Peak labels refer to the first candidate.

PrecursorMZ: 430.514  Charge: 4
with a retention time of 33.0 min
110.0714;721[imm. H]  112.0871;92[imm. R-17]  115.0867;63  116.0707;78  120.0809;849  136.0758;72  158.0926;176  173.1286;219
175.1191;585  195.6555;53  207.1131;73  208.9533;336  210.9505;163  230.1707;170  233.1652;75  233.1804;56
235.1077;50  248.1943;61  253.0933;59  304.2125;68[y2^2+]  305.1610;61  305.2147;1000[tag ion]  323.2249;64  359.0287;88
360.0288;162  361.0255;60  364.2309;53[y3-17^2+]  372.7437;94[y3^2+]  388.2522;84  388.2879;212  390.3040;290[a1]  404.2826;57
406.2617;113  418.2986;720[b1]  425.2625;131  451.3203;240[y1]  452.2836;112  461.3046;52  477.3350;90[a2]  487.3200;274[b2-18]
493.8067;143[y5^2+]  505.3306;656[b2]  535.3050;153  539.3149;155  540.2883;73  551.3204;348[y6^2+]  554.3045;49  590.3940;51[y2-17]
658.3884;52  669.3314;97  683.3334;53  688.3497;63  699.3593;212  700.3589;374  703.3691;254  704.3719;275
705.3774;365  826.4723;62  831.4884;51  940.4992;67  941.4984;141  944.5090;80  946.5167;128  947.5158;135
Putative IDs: {"(tmtpro)-LSLDELHRK(tmtpro)": "99%"}
Elemental formula: C64[13C]14H133N17[15N]4O21
Intensity explained: 40%
Bond coverage: 7 of 8
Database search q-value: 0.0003
Protein match: Sodium/potassium-transporting ATPase subunit alpha-1 (ATP1A1, P05023)
Taxon: Homo sapiens
Neutral mass: 1718.027 Da
Order not fixed by the main ion series: E5-L6

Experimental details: Material from Homo sapiens was analysed. Experimental condition: strain: LNCaP; material: nuclear lysate. For digestion, trypsin was used. Fragment spectra were generated by HCD and measured on Orbitrap Exploris 480.